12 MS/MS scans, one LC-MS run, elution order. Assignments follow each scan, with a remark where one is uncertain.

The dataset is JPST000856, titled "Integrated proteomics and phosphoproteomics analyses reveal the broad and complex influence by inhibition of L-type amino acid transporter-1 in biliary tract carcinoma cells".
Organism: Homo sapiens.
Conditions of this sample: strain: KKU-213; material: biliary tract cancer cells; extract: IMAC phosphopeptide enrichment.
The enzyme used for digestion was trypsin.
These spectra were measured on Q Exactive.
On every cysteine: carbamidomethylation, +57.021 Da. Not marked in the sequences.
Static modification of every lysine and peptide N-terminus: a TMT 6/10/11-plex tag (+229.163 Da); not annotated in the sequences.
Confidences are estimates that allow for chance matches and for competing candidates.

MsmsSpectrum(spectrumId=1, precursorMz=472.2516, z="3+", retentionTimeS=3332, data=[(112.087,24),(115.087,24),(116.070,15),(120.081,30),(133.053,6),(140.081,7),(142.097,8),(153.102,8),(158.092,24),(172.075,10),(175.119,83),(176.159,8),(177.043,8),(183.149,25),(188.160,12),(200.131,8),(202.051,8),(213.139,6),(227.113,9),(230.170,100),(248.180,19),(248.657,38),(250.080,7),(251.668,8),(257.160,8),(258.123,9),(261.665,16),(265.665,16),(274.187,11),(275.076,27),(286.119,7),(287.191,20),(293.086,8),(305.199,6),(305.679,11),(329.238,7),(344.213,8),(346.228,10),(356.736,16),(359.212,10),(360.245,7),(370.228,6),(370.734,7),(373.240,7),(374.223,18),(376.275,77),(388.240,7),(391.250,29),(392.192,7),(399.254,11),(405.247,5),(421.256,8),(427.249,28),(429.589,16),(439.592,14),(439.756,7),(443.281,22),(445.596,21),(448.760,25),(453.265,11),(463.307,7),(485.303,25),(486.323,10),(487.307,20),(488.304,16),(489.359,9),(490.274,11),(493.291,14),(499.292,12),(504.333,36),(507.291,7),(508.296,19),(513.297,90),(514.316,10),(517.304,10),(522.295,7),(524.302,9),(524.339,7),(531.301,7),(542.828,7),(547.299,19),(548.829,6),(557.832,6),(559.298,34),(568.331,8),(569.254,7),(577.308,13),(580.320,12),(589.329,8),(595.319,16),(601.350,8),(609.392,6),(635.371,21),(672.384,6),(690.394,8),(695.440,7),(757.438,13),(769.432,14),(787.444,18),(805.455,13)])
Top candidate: GSRPLS(+79.97)SFVR (0.85); alternatively GSRPLSS(+79.97)FVR (0.15)
Molecular formula: C56[13C]4H101N17[15N]O19P | Backbone bonds with an ion: 7 of 9 | Protein: Nuclear envelope pore membrane protein POM 121 (POM121, Q96HA1) | Neutral mass: 1413.733 Da | Residues the ladder does not order: P4-L5, S6-S7
Ion assignments for the first candidate: 230.170 cleaved tag | 513.297 b3-17 | 175.119 y1 | 120.081 imm F | 448.760 b7-98(2+) | 112.087 imm R-17 | 158.092 y1-17 | 287.191 b1 | 787.444 y7-98 | 374.223 b2 | 265.665 b3(2+) | 439.592 precursor-98(3+) | 577.308 y5-98 | 305.679 b4-17(2+) | 490.274 y4-18 | 274.187 y2 | 346.228 a2 | 690.394 y6-98 | 257.160 y2-17 | 421.256 y3 | 522.295 b8-98(2+) | 370.734 b5(2+) | 405.247 b6-98(2+)

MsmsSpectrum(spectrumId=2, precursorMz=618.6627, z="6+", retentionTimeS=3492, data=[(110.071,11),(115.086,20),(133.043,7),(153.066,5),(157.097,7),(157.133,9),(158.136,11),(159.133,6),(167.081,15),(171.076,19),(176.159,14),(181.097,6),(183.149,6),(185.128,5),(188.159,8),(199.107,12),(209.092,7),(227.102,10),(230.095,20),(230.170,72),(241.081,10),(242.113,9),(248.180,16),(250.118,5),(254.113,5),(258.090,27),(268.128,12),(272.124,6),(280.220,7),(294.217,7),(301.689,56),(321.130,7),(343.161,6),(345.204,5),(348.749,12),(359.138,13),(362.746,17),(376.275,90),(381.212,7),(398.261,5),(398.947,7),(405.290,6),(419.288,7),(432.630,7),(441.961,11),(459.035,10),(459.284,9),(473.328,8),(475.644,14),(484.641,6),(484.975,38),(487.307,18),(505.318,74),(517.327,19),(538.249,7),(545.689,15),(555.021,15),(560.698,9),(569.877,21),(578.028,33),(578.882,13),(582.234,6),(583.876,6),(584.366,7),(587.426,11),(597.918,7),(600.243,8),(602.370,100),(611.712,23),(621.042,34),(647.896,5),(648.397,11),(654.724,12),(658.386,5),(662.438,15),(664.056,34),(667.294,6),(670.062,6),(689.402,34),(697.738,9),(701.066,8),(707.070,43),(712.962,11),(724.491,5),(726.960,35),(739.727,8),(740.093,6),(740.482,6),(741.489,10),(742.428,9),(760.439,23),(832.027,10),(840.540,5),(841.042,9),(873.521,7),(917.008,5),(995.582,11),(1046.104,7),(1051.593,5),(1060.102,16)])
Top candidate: KHIKEEPLS(+79.97)EEEPCTSTAIASPEK (0.98)
Molecular formula: C147[13C]16H269N34[15N]4O54PS | Backbone bonds with an ion: 15 of 23 | Protein: Nucleolar protein 58 (NOP58, Q9Y2X3) | Neutral mass: 3705.933 Da | Residues the ladder does not order: S9-E12, P13-A18
Ion assignments: 602.370 y3 | 376.275 y1 | 505.318 y2 | 230.170 cleaved tag | 301.689 y3(2+) | 484.975 b6(3+) | 726.960 b6(2+) | 689.402 y4 | 258.090 PC internal | 760.439 y5 | 230.095 PC-28 internal | 517.327 b7(3+) | 487.307 y2-18 | 362.746 b2(2+) | 1060.102 b12-98(2+) | 662.438 b5(2+) | 555.021 b8(3+) | 359.138 PCT internal | 199.107 EP-28 internal | 587.426 b1 | 110.071 imm H | 441.961 b5(3+) | 995.582 b11-98(2+) | 832.027 b8(2+) | 227.102 EP internal | 157.133 AI-28 internal | 742.428 y5-18 | 739.727 b12(3+) | 419.288 b3(2+) | 133.043 imm C(cam) | 209.092 EP-18 internal | 873.521 y6 | 294.217 b1(2+) | 597.918 b4(2+) | 398.947 b4(3+) | 724.491 b2 | 345.204 y4(2+) | 185.128 AI internal

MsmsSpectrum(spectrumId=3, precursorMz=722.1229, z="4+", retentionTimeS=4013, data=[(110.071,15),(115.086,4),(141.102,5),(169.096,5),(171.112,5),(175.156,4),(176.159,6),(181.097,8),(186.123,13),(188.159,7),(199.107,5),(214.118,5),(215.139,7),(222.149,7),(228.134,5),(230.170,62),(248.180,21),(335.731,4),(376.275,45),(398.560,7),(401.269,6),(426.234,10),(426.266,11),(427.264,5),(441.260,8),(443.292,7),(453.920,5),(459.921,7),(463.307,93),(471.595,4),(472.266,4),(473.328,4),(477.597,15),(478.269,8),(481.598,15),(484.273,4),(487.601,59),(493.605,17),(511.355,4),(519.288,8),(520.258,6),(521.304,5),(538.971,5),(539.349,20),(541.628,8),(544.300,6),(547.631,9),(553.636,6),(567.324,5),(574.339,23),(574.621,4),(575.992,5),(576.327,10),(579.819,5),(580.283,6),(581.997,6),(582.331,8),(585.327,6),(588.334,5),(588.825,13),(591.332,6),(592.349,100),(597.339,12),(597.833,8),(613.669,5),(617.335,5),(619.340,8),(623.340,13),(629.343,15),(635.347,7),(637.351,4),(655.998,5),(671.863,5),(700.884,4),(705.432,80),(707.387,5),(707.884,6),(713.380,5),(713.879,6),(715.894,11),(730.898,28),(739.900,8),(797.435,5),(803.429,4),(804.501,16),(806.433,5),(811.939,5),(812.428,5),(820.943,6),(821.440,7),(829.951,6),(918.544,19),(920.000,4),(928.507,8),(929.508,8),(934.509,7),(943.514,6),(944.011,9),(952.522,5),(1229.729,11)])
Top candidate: GRLPNNSS(+79.97)RPST(+79.97)PTINVLESK (0.35); alternatively GRLPNNS(+79.97)SRPST(+79.97)PTINVLESK (0.20); alternatively GRLPNNSS(+79.97)RPSTPT(+79.97)INVLESK (0.15); alternatively GRLPNNSS(+79.97)RPS(+79.97)TPTINVLESK (0.10); alternatively something else (0.20)
Neutral mass: 2884.462 Da
Ion assignments for the first candidate: 592.349 y3 | 463.307 y2 | 705.432 y4 | 230.170 cleaved tag | 376.275 y1 | 574.339 y3-18 | 539.349 b3-17 | 918.544 y6 | 804.501 y5 | 597.339 b9-98(2+) | 426.266 b2-17 | 1229.729 y9 | 426.234 PTIN internal | 519.288 b8-98(2+) | 441.260 b6(2+) | 443.292 b2 | 222.149 b2(2+)

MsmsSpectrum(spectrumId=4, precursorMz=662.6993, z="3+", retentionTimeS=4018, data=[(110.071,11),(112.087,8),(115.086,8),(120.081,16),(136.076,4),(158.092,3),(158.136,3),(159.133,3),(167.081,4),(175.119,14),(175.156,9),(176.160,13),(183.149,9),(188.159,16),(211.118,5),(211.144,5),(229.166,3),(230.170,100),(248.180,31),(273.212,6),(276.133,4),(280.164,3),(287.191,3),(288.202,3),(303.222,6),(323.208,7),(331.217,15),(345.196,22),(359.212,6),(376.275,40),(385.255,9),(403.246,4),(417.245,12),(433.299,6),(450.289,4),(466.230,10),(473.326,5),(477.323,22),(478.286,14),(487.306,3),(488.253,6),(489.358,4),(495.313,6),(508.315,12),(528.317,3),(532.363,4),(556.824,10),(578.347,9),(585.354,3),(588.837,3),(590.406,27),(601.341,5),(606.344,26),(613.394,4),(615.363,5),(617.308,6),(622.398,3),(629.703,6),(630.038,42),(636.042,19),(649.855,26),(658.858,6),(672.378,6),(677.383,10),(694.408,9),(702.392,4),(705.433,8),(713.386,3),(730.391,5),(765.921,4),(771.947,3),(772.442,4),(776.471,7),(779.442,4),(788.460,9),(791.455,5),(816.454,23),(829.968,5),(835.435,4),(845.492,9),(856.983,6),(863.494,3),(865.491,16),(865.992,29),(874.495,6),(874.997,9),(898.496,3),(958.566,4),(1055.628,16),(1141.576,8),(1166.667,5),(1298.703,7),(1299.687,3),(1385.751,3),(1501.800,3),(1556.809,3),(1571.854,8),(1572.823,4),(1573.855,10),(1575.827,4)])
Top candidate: TFQARPLS(+79.97)ADLTK (0.99)
Molecular formula: C80[13C]8H147N20[15N]2O27P | Backbone bonds with an ion: 10 of 12 | Protein: Uncharacterized protein KIAA1671 (KIAA1671, Q9BY89) | Neutral mass: 1985.076 Da | Residues the ladder does not order: P6-S8
Ion assignments: 230.170 cleaved tag | 630.038 precursor-98(3+) | 376.275 y1 | 590.406 y3 | 649.855 b10-98(2+) | 606.344 b3 | 816.454 b5-17 | 477.323 y2 | 120.081 imm F | 1055.628 y8-98 | 331.217 b1 | 478.286 b2 | 417.245 b5(2+) | 677.383 b4 | 556.824 b8-98(2+) | 578.347 a3 | 845.492 y6-98 | 705.433 y4 | 112.087 imm R-17 | 1298.703 b10-98 | 776.471 y5 | 303.222 a1 | 450.289 a2 | 779.442 y12-98(2+) | 528.317 y8-98(2+) | 287.191 y3-17(2+)

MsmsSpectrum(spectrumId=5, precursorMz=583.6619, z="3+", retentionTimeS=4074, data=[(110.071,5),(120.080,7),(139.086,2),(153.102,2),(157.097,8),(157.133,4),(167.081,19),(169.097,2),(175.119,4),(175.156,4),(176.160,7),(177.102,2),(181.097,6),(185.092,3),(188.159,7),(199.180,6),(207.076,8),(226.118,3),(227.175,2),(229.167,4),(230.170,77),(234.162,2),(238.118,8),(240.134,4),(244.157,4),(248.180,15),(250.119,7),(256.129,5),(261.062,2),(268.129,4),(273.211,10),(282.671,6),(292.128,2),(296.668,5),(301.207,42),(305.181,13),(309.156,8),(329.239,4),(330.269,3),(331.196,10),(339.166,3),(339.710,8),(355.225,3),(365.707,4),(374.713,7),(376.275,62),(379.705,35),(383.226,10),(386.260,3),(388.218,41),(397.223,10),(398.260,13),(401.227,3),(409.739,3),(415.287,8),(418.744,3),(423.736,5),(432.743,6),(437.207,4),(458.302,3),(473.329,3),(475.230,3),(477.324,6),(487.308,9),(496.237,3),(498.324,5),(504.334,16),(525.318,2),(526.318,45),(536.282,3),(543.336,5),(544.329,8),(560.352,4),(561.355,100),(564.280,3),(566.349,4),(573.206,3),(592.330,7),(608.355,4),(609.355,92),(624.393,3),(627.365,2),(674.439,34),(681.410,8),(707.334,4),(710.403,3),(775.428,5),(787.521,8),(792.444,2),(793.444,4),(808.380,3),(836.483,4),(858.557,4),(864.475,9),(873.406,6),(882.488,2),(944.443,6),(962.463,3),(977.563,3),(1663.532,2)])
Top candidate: APQT(+79.97)PSALLGQK (0.99)
Molecular formula: C69[13C]8H132N17[15N]2O24P | Backbone bonds with an ion: 10 of 11 | Protein: DNA-binding protein RFX7 (RFX7, Q2KHR2) | Neutral mass: 1747.964 Da | Residues the ladder does not order: P5-S6
Ion assignments: 561.355 y3 | 609.355 b4-98 | 230.170 cleaved tag | 376.275 y1 | 526.318 b3 | 301.207 b1 | 674.439 y4 | 167.081 PS-18 internal | 504.334 y2 | 398.260 b2 | 273.211 a1 | 864.475 b7-98 | 487.308 y2-17 | 238.118 PSA-18 internal | 544.329 y3-17 | 157.097 PS-28 internal | 787.521 y5 | 873.406 b6-18 | 944.443 b7-18 | 199.180 LL-28 internal | 498.324 a3 | 256.129 PSA internal | 793.444 b6-98 | 244.157 y2-17(2+) | 707.334 b4 | 858.557 y6 | 185.092 PS internal | 226.118 PQ internal | 977.563 b8-98 | 227.175 LL internal

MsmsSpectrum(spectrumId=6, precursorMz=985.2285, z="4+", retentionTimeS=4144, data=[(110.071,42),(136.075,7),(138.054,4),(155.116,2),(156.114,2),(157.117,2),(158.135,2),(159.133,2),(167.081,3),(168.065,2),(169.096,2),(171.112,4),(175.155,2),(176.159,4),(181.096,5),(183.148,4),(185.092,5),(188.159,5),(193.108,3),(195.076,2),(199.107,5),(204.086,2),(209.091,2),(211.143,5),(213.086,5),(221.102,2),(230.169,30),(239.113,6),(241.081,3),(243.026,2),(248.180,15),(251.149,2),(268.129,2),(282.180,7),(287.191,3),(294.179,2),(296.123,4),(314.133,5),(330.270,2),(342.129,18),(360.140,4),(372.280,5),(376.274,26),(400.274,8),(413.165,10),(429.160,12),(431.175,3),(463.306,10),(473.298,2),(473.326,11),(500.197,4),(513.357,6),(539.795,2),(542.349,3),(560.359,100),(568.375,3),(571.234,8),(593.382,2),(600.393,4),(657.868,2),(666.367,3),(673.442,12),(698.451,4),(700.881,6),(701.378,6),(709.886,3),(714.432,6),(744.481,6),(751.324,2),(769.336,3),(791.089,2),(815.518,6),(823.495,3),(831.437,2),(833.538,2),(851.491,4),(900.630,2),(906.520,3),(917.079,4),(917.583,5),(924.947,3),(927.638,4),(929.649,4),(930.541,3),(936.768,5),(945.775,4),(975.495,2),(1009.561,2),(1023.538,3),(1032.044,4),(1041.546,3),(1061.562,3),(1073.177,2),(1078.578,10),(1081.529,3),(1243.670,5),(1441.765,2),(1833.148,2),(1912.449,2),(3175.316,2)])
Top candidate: GLLSNHTGS(+79.97)PRSPSTTYLHT(+79.97)PTPSEDAAIPSK (0.65); alternatively GLLSNHTGS(+79.97)PRSPSTTYLHTPT(+79.97)PSEDAAIPSK (0.05); alternatively something else (0.30)
Neutral mass: 3936.885 Da
Ion assignments for the first candidate: 560.359 y3 | 110.071 imm H | 230.169 cleaved tag | 376.274 y1 | 673.442 y4 | 429.160 PSED internal | 1078.578 b9-98 | 463.306 y2 | 400.274 b2 | 571.234 PSEDAA internal | 136.075 imm Y | 282.180 AIP internal | 513.357 b3 | 239.113 HT internal | 714.432 b5 | 815.518 y6 | 744.481 y5 | 1243.670 y10 | 211.143 IP internal | 372.280 a2 | 181.096 PT-18 internal | 199.107 PT internal | 185.092 SP internal | 314.133 PSE internal | 183.148 IP-28 internal | 171.112 PT-28 internal | 296.123 PSE-18 internal | 851.491 b6 | 600.393 b4 | 500.197 PSEDA internal | 287.191 b1 | 709.886 b12-98(2+) | 666.367 b11-98(2+) | 823.495 a6 | 542.349 y3-18 | 930.541 y7 | 167.081 SP-18 internal | 1081.529 b18-17(2+) | 251.149 LH internal | 539.795 b9-98(2+) | 831.437 y14-98(2+) | 1009.561 b8 | 221.102 HT-18 internal | 1441.765 y12

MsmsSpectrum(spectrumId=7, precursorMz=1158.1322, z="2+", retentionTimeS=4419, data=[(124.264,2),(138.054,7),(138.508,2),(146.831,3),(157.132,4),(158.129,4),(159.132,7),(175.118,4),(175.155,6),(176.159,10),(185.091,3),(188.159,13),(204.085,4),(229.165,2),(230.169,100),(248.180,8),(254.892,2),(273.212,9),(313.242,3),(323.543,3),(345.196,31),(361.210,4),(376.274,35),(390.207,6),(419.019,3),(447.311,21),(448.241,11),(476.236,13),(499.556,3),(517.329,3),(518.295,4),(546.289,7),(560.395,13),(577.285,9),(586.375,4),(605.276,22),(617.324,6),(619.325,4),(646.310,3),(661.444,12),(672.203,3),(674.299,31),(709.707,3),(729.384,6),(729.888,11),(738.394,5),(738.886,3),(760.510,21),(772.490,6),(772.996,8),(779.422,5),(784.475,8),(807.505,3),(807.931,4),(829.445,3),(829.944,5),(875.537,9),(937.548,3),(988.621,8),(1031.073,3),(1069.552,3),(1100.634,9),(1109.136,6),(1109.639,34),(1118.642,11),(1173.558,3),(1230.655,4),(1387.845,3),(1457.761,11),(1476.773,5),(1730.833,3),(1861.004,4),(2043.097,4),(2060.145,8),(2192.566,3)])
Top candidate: DMES(+79.97)PTKLDVTLAK (0.99)
Molecular formula: C90[13C]12H175N19[15N]3O33PS | Backbone bonds with an ion: 11 of 13 | Protein: Microtubule-associated protein 4 (MAP4, P27816) | Neutral mass: 2314.250 Da | Residues the ladder does not order: P5-K7
Ion assignments: 230.169 cleaved tag | 376.274 y1 | 674.299 b4-98 | 345.196 b1 | 605.276 b3 | 447.311 y2 | 760.510 y5 | 560.395 y3 | 476.236 b2 | 661.444 y4 | 448.241 a2 | 1457.761 b9-98 | 875.537 y6 | 577.285 a3 | 988.621 y7 | 772.996 y10(2+) isotope | 784.475 PTKLD internal | 1109.136 precursor-98(2+) | 729.384 b9-98(2+) | 772.490 y10(2+) | 829.944 b11-98(2+) isotope | 586.375 KLD internal | 829.445 b11-98(2+)

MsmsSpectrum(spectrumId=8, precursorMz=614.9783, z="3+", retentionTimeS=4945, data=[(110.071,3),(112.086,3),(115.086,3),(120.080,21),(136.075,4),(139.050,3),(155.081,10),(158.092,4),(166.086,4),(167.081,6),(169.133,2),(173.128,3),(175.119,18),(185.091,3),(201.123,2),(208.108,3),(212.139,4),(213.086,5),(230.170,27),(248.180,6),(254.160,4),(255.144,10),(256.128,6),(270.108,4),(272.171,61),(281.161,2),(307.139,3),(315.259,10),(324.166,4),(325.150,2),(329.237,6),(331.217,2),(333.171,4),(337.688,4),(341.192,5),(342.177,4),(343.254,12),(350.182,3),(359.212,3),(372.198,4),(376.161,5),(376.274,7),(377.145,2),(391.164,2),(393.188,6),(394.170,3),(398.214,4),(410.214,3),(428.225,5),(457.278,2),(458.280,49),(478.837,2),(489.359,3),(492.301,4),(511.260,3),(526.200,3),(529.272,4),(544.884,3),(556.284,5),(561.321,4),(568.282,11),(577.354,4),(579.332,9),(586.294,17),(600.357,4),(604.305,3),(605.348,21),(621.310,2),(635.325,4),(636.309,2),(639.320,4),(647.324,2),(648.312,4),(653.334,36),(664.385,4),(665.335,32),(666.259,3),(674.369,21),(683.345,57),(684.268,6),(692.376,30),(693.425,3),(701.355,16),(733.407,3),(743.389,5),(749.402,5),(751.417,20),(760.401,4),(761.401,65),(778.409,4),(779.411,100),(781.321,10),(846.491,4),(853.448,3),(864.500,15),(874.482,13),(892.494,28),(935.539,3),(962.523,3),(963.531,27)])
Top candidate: IDFSSIAVPGTSS(+79.97)PR (0.98)
Molecular formula: C75[13C]4H129N19[15N]O28P | Backbone bonds with an ion: 12 of 14 | Protein: Protein DDI1 homolog 2 (DDI2, Q5TDH0) | Neutral mass: 1841.913 Da | Residues the ladder does not order: G10-T11, S12-S13
Ion assignments: 779.411 b5 | 761.401 b5-18 | 272.171 y2 | 683.345 y7-98 | 458.280 b2 | 692.376 b4 | 892.494 b6 | 963.531 b7 | 230.170 cleaved tag | 605.348 b3 | 674.369 b4-18 | 120.080 imm F | 751.417 a5 | 175.119 y1 | 586.294 y6-98 | 864.500 a6 | 874.482 b6-18 | 343.254 b1 | 315.259 a1 | 781.321 y7 | 255.144 y2-17 | 155.081 PG internal | 684.268 y6 | 256.128 PGT internal | 428.225 y4-98 | 341.192 y3-98 | 254.160 y2-18 | 158.092 y1-17 | 529.272 y5-98 | 664.385 a4 | 342.177 y7-98(2+) | 577.354 a3 | 935.539 a7 | 112.086 imm R-17 | 853.448 y9-98 | 173.128 SI-28 internal | 526.200 y4 | 666.259 y6-18 | 391.164 y7(2+) | 201.123 SI internal

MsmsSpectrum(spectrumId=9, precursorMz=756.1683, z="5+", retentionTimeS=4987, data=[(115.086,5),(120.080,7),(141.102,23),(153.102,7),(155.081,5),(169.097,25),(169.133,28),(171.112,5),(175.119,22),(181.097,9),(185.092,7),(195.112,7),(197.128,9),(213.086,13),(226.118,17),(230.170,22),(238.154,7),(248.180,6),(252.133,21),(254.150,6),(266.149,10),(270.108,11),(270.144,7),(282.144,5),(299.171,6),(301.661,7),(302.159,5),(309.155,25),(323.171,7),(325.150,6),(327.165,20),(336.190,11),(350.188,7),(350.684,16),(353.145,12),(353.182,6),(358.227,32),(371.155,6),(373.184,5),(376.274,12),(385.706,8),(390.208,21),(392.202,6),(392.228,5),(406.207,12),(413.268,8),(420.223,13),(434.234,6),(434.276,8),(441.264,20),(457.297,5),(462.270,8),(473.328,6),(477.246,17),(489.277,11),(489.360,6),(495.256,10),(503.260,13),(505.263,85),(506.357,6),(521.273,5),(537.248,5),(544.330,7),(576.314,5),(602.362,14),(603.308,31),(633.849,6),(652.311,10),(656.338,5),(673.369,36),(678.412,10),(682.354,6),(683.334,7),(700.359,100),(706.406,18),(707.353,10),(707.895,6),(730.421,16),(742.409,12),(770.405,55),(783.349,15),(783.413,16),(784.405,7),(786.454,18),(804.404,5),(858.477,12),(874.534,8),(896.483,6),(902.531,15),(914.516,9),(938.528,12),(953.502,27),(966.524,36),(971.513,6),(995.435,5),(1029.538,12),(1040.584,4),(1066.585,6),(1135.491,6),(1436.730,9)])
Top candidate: GAM(+15.99)PPAPVPAGTPAPPGPATMMPDGTLGLT(+79.97)PPTTER (0.90)
Molecular formula: C159[13C]4H264N40[15N]O53PS3 | Backbone bonds with an ion: 7 of 35 | Protein: Non-POU domain-containing octamer-binding protein (NONO, Q15233) | Neutral mass: 3775.805 Da | Residues the ladder does not order: G1-A2, P4-A6, P7-V8, P9-T30, P32-E35
Ion assignments: 700.359 y6 | 505.263 b3 | 770.405 b6 | 966.524 b8 | 358.227 b2 | 603.308 y5 | 953.502 y9-98 | 230.170 cleaved tag | 175.119 y1 | 252.133 PPG internal | 327.165 PAGT internal | 441.264 b3-64 | 706.406 b6-64 | 226.118 PAG internal | 350.684 y6(2+) | 902.531 b8-64 | 420.223 PAPPG internal | 742.409 a6 | 938.528 a8 | 270.108 PDG internal | 266.149 PPA internal | 495.256 PAGTPA internal | 1436.730 y14-98 | 462.270 PPAPV internal | 270.144 TPA internal | 323.171 APPG internal | 683.334 y6-17 | 371.155 PDGT internal | 896.483 y8-98 | 1066.585 y10-98 | 392.202 y7-98(2+) | 682.354 y6-18 | 302.159 y5(2+) | 521.273 PPGPAT internal

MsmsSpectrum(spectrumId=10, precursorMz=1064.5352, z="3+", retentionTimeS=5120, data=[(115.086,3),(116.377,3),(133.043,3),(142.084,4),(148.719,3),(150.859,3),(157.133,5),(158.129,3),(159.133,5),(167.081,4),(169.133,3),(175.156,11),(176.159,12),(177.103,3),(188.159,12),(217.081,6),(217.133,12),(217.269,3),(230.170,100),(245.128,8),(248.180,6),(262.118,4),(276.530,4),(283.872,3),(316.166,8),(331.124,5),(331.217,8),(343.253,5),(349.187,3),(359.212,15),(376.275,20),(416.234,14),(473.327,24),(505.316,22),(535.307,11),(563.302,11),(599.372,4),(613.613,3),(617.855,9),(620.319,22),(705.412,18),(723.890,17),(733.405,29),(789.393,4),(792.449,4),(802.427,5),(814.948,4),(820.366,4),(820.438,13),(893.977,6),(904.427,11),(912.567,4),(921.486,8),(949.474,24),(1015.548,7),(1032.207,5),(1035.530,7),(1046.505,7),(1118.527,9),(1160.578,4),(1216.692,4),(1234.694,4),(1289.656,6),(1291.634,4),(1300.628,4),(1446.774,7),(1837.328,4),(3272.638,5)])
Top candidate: EGFGLSENPFASLS(+79.97)PDEQKDEK (0.95); alternatively EGFGLSENPFAS(+79.97)LSPDEQKDEK (0.05)
Molecular formula: C129[13C]12H219N29[15N]3O49P | Backbone bonds with an ion: 12 of 21 | Protein: Nucleoporin NUP42 (NUP42, O15504) | Neutral mass: 3190.584 Da | Residues the ladder does not order: N8-P9, F10-S14, P15-D16, E17-D20
Ion assignments for the first candidate: 230.170 cleaved tag | 733.405 b5 | 949.474 b7 | 620.319 b4 | 505.316 y2 | 376.275 y1 | 705.412 a5 | 723.890 y8(2+) | 359.212 b1 | 416.234 b2 | 820.438 b6 | 217.133 PF-28 internal | 535.307 a3 | 563.302 b3 | 617.855 y6(2+) | 921.486 a7 | 331.217 a1 | 316.166 PFA internal | 245.128 PF internal | 1446.774 y8 | 1046.505 b8-17 | 217.081 SE internal | 893.977 y12-98(2+) | 802.427 b6-18 | 331.124 SEN internal | 1160.578 b9 | 1216.692 y6-18 | 1234.694 y6 | 814.948 y10-98(2+) | 262.118 GFG internal

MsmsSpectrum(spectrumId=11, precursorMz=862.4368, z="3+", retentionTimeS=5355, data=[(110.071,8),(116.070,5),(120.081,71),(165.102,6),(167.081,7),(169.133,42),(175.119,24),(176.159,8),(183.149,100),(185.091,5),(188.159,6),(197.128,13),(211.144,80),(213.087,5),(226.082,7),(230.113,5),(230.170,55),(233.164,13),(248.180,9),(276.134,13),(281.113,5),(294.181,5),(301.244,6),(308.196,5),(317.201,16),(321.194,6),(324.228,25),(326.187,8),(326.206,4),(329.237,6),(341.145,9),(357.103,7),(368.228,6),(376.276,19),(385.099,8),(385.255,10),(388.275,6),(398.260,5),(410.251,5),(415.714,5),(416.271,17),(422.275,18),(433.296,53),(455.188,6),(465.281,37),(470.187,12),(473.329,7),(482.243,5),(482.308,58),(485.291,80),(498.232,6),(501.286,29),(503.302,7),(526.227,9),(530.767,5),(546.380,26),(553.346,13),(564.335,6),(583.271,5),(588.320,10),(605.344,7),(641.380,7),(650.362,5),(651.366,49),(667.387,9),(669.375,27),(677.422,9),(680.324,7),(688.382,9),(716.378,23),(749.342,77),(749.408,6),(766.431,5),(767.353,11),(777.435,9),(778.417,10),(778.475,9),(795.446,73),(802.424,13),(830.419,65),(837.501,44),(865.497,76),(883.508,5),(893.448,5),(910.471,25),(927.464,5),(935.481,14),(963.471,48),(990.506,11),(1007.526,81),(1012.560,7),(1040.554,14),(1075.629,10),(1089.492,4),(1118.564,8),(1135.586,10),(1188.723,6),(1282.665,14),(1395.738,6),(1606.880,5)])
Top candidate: VGDSQNPLLS(+79.97)DGDLSTMIGK (0.98)
Molecular formula: C101[13C]8H184N25[15N]2O40PS | Backbone bonds with an ion: 13 of 19 | Protein: Transcription initiation factor IIB (GTF2B, Q00403) | Neutral mass: 2584.289 Da | Residues the ladder does not order: G2-D3, L9-L14
Ion assignments: 865.497 y6 | 830.419 b6 | 230.170 cleaved tag | 433.296 y2 | 501.286 b3 | 546.380 y3 | 324.228 PLL internal | 716.378 b5 | 376.276 y1 | 416.271 y2-17 | 1040.554 b8 | 802.424 a6 | 588.320 b4 | 688.382 a5 | 778.475 y5 | 677.422 y4 | 1012.560 a8 | 329.237 b1 | 301.244 a1 | 927.464 b7

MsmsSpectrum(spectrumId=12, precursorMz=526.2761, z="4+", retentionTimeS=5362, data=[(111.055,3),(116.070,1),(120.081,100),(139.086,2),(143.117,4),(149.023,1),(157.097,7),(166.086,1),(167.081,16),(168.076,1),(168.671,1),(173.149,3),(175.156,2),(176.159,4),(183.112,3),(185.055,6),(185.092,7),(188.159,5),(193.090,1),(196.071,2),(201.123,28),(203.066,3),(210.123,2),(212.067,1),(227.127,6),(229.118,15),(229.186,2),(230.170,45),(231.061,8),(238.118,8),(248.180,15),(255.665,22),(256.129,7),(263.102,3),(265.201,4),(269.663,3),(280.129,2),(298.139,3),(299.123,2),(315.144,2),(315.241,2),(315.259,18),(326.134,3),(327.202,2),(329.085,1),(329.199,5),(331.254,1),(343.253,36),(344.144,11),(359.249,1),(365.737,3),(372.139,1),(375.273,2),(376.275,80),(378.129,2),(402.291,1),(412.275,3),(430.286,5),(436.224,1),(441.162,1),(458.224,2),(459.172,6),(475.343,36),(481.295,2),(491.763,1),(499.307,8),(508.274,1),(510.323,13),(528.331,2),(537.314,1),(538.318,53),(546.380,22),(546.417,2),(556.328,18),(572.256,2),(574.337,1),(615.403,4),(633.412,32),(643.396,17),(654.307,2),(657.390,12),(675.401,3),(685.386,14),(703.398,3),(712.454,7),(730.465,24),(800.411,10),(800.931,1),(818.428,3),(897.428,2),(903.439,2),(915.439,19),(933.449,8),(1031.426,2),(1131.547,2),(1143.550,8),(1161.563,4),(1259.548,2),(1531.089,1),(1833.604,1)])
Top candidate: LSS(+79.97)GFDDIDLPSAVK (0.98)
Molecular formula: C85[13C]8H151N18[15N]2O32P | Backbone bonds with an ion: 10 of 14 | Protein: Plakophilin-3 (PKP3, Q9Y446) | Neutral mass: 2101.075 Da | Residues the ladder does not order: S3-G4, F5-D7, I8-D9
Ion assignments: 120.081 imm F | 376.275 y1 | 230.170 cleaved tag | 343.253 b1 | 475.343 y2 | 633.412 y4 | 201.123 DI-28 internal | 730.465 y5 | 546.380 y3 | 556.328 b4-98 | 315.259 a1 | 167.081 PS-18 internal | 229.118 DI internal | 344.144 DDI internal | 933.449 b7-98 | 238.118 PSA-18 internal | 231.061 DD internal | 499.307 b3-98 | 256.129 PSA internal | 157.097 PS-28 internal | 712.454 y5-18 | 185.092 PS internal | 459.172 DDID internal | 430.286 b2 | 615.403 y4-18 | 1161.563 b9-98 | 203.066 DD-28 internal | 412.275 b2-18 | 703.398 b5-98 | 818.428 b6-98 | 365.737 y5(2+) | 263.102 FD internal | 1259.548 b9 | 378.129 FDD internal | 654.307 b4 | 1031.426 b7 | 402.291 a2 | 359.249 y1-17